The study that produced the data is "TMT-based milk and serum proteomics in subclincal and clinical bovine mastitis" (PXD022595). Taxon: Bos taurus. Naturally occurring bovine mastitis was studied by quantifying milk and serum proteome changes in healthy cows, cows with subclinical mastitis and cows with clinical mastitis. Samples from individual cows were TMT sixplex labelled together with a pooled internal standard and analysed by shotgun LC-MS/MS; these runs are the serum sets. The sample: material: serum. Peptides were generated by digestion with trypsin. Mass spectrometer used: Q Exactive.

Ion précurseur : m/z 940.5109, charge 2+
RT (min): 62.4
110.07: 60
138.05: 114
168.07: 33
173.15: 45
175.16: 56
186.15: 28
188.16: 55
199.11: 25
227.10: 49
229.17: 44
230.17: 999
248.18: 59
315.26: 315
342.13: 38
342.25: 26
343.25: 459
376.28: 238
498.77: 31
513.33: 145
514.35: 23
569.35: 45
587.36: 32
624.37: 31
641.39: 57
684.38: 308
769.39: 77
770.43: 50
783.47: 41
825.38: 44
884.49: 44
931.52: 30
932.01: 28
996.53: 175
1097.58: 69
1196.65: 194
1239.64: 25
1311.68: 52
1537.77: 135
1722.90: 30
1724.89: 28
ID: (+229.16)-LPEN(+0.98)VTPEEQHK(+229.16), probability 0.99
Modified residues: a TMT 6/10/11-plex tag on the N-terminus, deamidation on N4 and a TMT 6/10/11-plex tag on K12; Share of listed intensity explained: 84%; Bonds covered: 9 of 11; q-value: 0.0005; Observed mass: 1879.007 Da
Labelled peaks: 110.07 is imm H, 199.11 is int(TP), 227.10 is int(PE), 230.17 is cleaved tag, 315.26 is a1, 342.13 is int(PEN(+0.98)), 343.25 is b1, 376.28 is y1, 498.77 is y6 2+, 513.33 is y2, 569.35 is b3, 624.37 is y3-NH3, 641.39 is y3, 684.38 is b4, 769.39 is y11 2+, 770.43 is y4, 884.49 is b6, 932.01 is precursor-NH3 2+, 996.53 is y6, 1097.58 is y7, 1196.65 is y8, 1239.64 is b9, 1311.68 is y9, 1537.77 is y11